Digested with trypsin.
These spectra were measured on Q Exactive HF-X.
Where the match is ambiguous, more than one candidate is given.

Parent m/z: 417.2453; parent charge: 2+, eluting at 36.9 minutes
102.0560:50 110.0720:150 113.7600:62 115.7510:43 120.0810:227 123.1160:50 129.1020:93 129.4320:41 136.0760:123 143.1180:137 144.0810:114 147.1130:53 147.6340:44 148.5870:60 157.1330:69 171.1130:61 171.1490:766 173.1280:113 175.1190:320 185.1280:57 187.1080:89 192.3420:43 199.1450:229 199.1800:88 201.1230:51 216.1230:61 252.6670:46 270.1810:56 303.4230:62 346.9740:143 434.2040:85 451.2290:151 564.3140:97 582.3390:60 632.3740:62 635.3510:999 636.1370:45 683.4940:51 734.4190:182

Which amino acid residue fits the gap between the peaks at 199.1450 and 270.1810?
The two peaks differ by 71.0360; this matches alanine (A), residue mass 71.0371.

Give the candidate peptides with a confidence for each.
{"VVALFER": "probable, 90%"}

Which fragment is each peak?
175.1190,y1+
451.2290,y3+
564.3140,y4+
635.3510,y5+
734.4190,y6+
199.1450,b2+
270.1810,b3+
434.2040,y3-NH3+
171.1490,a2+
143.1180,int(VA-CO)
157.1330,int(AL-CO)
171.1130,int(VA)
185.1280,int(AL)
102.0560,immonium E
120.0810,immonium F

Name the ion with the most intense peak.
The ion y5+ gives the peak at m/z 635.3510; it corresponds to the last 5 residues (ALFER), charge 1+.

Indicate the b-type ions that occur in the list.
b2 and b3.

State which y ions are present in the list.
y1, y3, y4, y5 and y6.